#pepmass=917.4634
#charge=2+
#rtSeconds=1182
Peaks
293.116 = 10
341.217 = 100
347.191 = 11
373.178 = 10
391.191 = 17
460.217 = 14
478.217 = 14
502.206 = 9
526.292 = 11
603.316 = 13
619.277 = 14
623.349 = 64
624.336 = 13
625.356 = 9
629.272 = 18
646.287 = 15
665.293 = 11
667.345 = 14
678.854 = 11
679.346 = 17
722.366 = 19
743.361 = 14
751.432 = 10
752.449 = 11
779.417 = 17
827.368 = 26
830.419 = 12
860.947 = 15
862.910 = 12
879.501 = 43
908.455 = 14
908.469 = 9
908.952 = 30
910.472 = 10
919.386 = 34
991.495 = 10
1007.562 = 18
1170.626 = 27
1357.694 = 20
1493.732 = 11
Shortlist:
#1 NYLAW(ox)YQQKPGQPPK [50%]
Observed mass: 1832.912 Da
Peaks accounted for:
341.217,y3
391.191,b3
526.292,y5
623.349,y6
646.287,b5-H2O
722.366,y12++
751.432,y7
827.368,b6
879.501,y8
908.469,p-H2O++
908.952,p-NH3++
1007.562,y9
1170.626,y10
1493.732,b12

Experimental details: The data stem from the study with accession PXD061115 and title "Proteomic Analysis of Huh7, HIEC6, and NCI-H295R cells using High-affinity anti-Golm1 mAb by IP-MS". The sample comes from Homo sapiens. Experimental condition: strain: NCI-H295R; treatment: control IgG pull-down; extract: immunoprecipitation. The digesting enzyme was trypsin. Analysis was carried out on Bruker Daltonics timsTOF series.